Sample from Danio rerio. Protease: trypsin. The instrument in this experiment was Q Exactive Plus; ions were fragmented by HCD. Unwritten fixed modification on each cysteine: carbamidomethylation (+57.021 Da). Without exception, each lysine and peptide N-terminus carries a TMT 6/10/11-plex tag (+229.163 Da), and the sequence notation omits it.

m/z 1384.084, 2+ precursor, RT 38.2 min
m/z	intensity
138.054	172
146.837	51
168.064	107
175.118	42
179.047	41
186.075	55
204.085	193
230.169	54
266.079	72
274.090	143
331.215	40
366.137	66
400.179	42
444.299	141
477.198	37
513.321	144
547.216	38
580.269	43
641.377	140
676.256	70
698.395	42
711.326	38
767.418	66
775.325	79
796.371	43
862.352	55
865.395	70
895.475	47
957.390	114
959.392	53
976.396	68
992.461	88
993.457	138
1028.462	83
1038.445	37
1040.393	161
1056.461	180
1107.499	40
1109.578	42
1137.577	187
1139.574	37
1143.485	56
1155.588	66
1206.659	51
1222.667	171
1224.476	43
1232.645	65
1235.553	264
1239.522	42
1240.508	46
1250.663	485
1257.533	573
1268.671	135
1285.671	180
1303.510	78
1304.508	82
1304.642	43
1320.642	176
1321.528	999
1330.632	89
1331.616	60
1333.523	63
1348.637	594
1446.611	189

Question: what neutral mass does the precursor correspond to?
In daltons, 2766.153, from (m/z − 1.00728) × 2.

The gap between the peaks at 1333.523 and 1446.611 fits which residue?
Here the gap is 113.088, a match for leucine or isoleucine (L/I) with its residue mass of 113.084.

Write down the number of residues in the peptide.
It contains 23 residues.

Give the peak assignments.
y12 1321.528, b11-H3PO4 1348.637, y12-CH4SO 1257.533, b10-H3PO4 1235.553, b11 1446.611, y9 1040.393, b3-H3PO4 513.321, b2 444.299, b4-H3PO4 641.377, b7-H3PO4 993.457, y12-NH3 1304.508, y12-H2O 1303.510, y2 266.079, int(PSNTM[Oxidation]E) 676.256, b6-H3PO4 865.395, y9-CH4SO 976.396, b10 1333.523, intact tag 230.169, y11 1224.476, int(PPSPSN) 580.269, b5 796.371, b5-H3PO4 698.395, int(PSNT) 400.179, y1 179.047, b9-H3PO4 1107.499, b1 331.215, int(PSNTM[Oxidation]) 547.216, int(TM[Oxidation]EV) 477.198

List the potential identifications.
- TLS[Phospho]QGS[Phospho]QGGQLPPSPSNTM[Oxidation]EVSC (0.99)

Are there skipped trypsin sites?
No, none.

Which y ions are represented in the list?
y1, y2, y9, y11 and y12.

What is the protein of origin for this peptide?
Protein NDRG2 (ndrg2, Q5PR98), residues 346 to 368.

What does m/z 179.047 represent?
The m/z 179.047 peak is y1, meaning the last residue (C), charge 1+.